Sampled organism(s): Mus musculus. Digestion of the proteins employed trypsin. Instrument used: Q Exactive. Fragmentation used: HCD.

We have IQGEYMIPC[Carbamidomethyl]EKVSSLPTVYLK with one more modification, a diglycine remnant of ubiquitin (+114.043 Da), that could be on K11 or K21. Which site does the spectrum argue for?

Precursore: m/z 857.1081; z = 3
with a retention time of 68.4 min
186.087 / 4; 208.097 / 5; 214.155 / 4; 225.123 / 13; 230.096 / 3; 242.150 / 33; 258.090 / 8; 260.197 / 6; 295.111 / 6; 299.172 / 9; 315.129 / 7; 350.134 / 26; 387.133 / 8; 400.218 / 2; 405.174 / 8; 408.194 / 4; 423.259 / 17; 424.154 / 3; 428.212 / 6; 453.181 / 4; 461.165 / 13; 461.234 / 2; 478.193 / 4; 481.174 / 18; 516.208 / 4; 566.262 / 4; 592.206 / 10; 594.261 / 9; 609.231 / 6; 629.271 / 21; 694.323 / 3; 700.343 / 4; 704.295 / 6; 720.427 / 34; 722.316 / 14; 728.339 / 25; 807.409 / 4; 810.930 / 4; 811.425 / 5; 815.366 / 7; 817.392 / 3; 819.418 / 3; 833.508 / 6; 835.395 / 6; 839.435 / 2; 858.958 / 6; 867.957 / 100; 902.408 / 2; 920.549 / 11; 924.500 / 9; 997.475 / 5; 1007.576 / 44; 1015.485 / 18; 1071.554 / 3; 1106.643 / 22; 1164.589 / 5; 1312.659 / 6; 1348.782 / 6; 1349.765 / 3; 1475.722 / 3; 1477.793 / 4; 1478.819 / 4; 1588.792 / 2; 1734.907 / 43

The modified site is K11, giving IQGEYMIPC[Carbamidomethyl]EK[GG]VSSLPTVYLK. The observation of y6+ at 720.427, y9+ at 1007.576 and y10+ at 1106.643 is consistent with K11 and inconsistent with K21.

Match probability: 99%
Annotation:
y2+ 260.197
y3+ 423.259
y6+ 720.427
y7+ 833.508
y8+ 920.549
y9+ 1007.576
y10+ 1106.643
y11+ 1348.782
y14+ 1734.907
y14++ 867.957
y15++ 924.500
y17++ 1071.554
y19++ 1164.589
b2+ 242.150
b3+ 299.172
b4+ 428.212
b6+ 722.316
b7+ 835.395
y14-H2O++ 858.958
b2-NH3+ 225.123
b7-H2O+ 817.392
b17-H2O++ 1015.485
a2+ 214.155
a4+ 400.218
a6+ 694.323
a7+ 807.409
internal-QG 186.087
internal-PC[Carbamidomethyl]-CO 230.096
internal-PC[Carbamidomethyl] 258.090
internal-YM 295.111
internal-QGE 315.129
internal-GEY 350.134
internal-PC[Carbamidomethyl]E 387.133
internal-YMI 408.194
internal-EYM 424.154
internal-QGEY 478.193
internal-GEYM 481.174
internal-PC[Carbamidomethyl]EK[GG] 629.271
internal-PC[Carbamidomethyl]EK[GG]V 728.339
internal-PC[Carbamidomethyl]EK[GG]VS 815.366